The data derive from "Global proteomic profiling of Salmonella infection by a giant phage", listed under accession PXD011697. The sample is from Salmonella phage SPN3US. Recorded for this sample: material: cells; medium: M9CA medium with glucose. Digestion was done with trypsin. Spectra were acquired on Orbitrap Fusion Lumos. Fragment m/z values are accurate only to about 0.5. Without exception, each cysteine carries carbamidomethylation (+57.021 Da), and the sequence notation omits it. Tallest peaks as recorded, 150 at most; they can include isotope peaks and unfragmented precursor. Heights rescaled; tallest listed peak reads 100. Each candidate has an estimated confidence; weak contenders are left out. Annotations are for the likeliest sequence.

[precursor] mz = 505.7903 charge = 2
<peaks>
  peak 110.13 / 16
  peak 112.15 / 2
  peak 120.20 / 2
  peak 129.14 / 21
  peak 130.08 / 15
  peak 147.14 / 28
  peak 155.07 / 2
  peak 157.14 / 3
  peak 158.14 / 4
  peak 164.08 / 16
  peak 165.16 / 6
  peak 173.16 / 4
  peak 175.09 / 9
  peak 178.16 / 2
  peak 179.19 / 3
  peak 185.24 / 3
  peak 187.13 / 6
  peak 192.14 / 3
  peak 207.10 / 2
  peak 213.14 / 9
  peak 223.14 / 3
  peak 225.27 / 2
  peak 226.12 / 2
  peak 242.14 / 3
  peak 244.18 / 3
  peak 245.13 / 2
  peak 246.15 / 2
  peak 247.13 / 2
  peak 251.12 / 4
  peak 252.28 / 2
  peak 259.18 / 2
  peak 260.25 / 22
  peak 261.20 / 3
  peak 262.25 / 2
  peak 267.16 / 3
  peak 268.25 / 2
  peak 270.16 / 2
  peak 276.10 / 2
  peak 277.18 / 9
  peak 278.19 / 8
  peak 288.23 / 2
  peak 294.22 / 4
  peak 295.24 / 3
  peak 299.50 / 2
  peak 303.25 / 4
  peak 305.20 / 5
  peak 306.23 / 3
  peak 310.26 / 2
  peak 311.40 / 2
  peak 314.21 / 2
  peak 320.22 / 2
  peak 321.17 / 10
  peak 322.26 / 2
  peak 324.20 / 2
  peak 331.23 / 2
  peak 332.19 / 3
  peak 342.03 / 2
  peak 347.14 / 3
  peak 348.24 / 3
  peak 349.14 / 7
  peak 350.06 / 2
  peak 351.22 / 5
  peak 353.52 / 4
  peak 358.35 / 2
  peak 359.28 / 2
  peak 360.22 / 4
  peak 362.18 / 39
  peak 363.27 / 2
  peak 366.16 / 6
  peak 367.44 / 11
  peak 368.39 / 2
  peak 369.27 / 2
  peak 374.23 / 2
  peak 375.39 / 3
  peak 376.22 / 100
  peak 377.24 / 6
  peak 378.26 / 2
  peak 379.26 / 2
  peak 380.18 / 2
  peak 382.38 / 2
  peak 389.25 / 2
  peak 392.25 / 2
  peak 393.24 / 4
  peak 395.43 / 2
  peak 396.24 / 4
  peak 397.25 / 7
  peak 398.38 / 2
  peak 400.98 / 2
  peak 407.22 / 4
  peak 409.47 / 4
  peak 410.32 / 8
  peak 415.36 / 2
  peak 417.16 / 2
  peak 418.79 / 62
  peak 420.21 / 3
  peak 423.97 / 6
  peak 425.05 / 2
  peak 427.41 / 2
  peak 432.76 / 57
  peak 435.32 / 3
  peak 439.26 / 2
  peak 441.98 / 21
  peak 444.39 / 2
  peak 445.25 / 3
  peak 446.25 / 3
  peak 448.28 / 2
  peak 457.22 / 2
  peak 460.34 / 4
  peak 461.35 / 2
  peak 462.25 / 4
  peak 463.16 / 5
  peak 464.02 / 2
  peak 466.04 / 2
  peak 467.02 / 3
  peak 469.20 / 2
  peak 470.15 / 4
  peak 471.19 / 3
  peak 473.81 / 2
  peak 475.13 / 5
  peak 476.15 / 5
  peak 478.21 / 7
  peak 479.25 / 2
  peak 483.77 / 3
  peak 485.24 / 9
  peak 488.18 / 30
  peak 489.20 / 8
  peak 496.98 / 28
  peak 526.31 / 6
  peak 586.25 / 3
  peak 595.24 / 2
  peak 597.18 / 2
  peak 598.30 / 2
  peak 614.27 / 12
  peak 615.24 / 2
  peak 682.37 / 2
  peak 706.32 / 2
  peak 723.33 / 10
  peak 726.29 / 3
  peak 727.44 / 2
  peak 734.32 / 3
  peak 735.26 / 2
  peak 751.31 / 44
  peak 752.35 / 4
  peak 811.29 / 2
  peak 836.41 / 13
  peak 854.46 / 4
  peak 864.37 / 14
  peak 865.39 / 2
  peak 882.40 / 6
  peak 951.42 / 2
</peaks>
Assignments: immonium H = 110.13, a1 or y1-H2O = 129.14, y1 = 147.14, y2-H2O = 242.14, y2 = 260.25, b2-H2O = 267.16, b6 2+ = 376.22, y3-NH3 = 380.18, y3 = 397.25, y3 isotope = 398.38, y7-H2O 2+ = 418.79, b7 2+ = 432.76, b4 = 485.24, p-H2O 2+ = 496.98, y4 = 526.31, b5 = 614.27, b5 isotope = 615.24, a6 = 723.33, y6 = 726.29, b6-NH3 = 734.32, b6-NH3 isotope = 735.26, b6 = 751.31, b6 isotope = 752.35, y7-H2O or a7 = 836.41, y7 = 854.46, b7 = 864.37, b7 isotope = 865.39
Candidate sequences:
* RKAEEHIK, 99%
Modifications: none | Chemical formula: C43H75N15O13 | Theoretical neutral mass: 1009.5669 Da | Error: -0.8 ppm | Backbone bonds with an ion: 6 of 7 | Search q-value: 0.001 | Residues the ladder does not order: A3-E4